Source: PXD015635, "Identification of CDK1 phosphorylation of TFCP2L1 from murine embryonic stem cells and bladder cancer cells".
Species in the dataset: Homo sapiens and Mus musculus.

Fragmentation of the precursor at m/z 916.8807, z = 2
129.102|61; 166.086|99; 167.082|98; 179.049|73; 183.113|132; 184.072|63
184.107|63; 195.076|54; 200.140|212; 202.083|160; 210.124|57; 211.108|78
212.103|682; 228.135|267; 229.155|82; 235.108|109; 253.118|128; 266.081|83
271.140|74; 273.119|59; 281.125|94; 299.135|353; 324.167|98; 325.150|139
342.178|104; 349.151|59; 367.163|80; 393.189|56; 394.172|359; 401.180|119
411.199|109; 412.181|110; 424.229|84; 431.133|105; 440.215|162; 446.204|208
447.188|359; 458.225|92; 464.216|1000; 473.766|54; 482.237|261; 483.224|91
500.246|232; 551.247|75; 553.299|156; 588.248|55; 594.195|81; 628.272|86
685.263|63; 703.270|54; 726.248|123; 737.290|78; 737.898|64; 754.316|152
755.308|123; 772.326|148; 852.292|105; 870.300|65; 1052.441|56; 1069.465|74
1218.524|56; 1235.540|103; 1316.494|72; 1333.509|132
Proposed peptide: QVNSAPS[Phospho]PSYNGSPNSF (90%); else QVNSAPSPS[Phospho]YNGSPNSF (5%)
Ions assigned, taking the likeliest candidate:
  166.086 y1
  184.072 internal-NS-H2O
  184.107 internal-PN-CO
  200.140 a2
  202.083 internal-NS
  210.124 b2-H2O
  211.108 b2-NH3
  212.103 internal-PN
  228.135 b2
  235.108 y2-H2O
  253.118 y2
  273.119 internal-NSA
  281.125 internal-SPN-H2O
  299.135 internal-SPN
  324.167 b3-H2O
  325.150 b3-NH3
  342.178 b3
  349.151 y3-H2O
  367.163 y3
  411.199 b4-H2O
  412.181 b4-NH3
  446.204 y4-H2O
  447.188 y4-NH3
  464.216 y4
  482.237 b5-H2O
  483.224 b5-NH3
  500.246 b5
  551.247 y5
  726.248 internal-PS[Phospho]PSYN
  1052.441 y10-NH3
  1069.465 y10
  1235.540 y12-H3PO4
  1316.494 y12-NH3
  1333.509 y12